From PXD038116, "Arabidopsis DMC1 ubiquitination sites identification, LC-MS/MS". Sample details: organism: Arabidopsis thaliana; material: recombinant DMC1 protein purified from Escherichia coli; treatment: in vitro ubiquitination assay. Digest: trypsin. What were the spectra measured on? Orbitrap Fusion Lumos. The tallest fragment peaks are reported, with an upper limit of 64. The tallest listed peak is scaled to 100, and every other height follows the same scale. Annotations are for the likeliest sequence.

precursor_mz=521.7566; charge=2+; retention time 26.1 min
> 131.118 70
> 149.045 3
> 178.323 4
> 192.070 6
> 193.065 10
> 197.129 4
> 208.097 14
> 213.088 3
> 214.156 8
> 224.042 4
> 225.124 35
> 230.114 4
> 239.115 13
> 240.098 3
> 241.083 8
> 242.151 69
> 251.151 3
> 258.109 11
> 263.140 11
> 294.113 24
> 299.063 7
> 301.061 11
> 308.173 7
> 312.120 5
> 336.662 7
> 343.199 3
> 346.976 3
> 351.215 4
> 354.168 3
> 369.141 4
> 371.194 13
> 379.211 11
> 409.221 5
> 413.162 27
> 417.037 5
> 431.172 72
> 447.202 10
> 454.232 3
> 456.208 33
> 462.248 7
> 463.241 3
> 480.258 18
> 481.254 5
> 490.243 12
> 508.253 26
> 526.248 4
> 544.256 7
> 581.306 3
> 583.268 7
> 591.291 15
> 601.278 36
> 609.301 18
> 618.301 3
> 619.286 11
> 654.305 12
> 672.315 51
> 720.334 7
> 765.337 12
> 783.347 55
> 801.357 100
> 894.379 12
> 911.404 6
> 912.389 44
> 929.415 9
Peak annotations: 193.065 [y1] | 294.113 [y2] | 431.172 [y3] | 544.256 [y4] | 601.278 [y5] | 672.315 [y6] | 336.662 [y6 2+] | 801.357 [y7] | 929.415 [y8] | 242.151 [b2] | 371.194 [b3] | 413.162 [y3-H2O] | 526.248 [y4-H2O] | 583.268 [y5-H2O] | 654.305 [y6-H2O] | 783.347 [y7-H2O] | 911.404 [y8-H2O] | 912.389 [y8-NH3] | 456.208 [y8-H2O 2+] | 225.124 [b2-NH3] | 354.168 [b3-NH3] | 214.156 [a2] | 343.199 [a3] | 230.114 [QE-CO internal] | 239.115 [HT internal] | 240.098 [QE-H2O internal] | 251.151 [IH internal] | 258.109 [QE internal] | 308.173 [GIH internal] | 379.211 [AGIH internal] | 409.221 [GIHT internal]
Candidate: LQEAGIHTC[+71.0371]
Reliability: 99%
Formula: C43H71N13O15S
Error: +7.0 ppm
Explained intensity: 67%
Specificity: one end was not made by the enzyme